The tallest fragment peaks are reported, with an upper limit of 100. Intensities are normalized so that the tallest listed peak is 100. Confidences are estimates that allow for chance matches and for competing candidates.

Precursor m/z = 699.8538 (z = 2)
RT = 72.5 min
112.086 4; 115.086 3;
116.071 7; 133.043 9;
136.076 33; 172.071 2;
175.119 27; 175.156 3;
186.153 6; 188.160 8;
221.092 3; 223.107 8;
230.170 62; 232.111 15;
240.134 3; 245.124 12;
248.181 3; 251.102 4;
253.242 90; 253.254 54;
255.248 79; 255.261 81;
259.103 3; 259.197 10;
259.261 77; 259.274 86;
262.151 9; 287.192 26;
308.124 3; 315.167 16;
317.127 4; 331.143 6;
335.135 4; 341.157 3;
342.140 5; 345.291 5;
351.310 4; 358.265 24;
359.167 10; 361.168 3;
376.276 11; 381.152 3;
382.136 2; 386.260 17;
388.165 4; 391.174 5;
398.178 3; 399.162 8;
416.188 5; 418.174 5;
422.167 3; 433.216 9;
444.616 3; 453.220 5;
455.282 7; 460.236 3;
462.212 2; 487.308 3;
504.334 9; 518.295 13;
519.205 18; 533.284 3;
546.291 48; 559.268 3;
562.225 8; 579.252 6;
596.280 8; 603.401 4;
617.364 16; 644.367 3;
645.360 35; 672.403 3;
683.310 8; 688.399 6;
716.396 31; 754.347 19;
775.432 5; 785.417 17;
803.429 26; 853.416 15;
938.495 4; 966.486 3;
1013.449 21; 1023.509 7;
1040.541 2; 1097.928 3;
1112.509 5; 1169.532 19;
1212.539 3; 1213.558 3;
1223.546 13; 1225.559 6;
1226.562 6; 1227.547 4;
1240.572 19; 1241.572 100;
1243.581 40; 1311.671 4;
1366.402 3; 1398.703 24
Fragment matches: [(175.119, "y1"), (262.151, "y2"), (433.216, "y4"), (596.280, "y5"), (683.310, "y6"), (754.347, "y7"), (853.416, "y8"), (1013.449, "y9"), (1112.509, "y10"), (287.192, "b1"), (386.260, "b2"), (546.291, "b3"), (645.360, "b4"), (716.396, "b5"), (803.429, "b6"), (966.486, "b7"), (1023.509, "b8"), (245.124, "y2-NH3"), (359.167, "y3-NH3"), (416.188, "y4-NH3"), (579.252, "y5-NH3"), (785.417, "b6-H2O"), (259.197, "a1"), (358.265, "a2"), (518.295, "a3"), (617.364, "a4"), (688.399, "a5"), (775.432, "a6"), (938.495, "a7"), (1398.703, "prec"), (259.103, "int. GNS"), (308.124, "int. SYG"), (331.143, "int. C(+57.02)VA"), (335.135, "int. YGN"), (418.174, "int. C(+57.02)VAS"), (422.167, "int. SYGN"), (112.086, "imm R-NH3"), (133.043, "imm C(cam)"), (136.076, "imm Y"), (230.170, "intact tag")]
Sequence: (+229.16)-GVC(+57.02)VASYGNSR (prob. 0.99)
Modified residues: a TMT 6/10/11-plex tag on the N-terminus and carbamidomethylation on C3
Chemical formula: C55[13C]4H96N17[15N]O19S
Precursor mass error: +0.4 ppm
Share of listed intensity explained: 40%
Cleavages seen: 10 of 10
Protein's organism: Mytilus galloprovincialis
Precursor neutral mass: 1397.693 Da
Stretches of unproven order: none

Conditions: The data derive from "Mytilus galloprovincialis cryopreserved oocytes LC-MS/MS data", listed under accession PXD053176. Sample species: Mytilus galloprovincialis. The sample: material: oocytes; multiplexed conditions: seawater control, DMSO 1.5 M, ethylene glycol 1.5 M, each cryoprotectant with flash freezing or monitored slow freezing; fraction: 4. The protease used was trypsin. Mass spectrometer: LTQ Orbitrap Elite.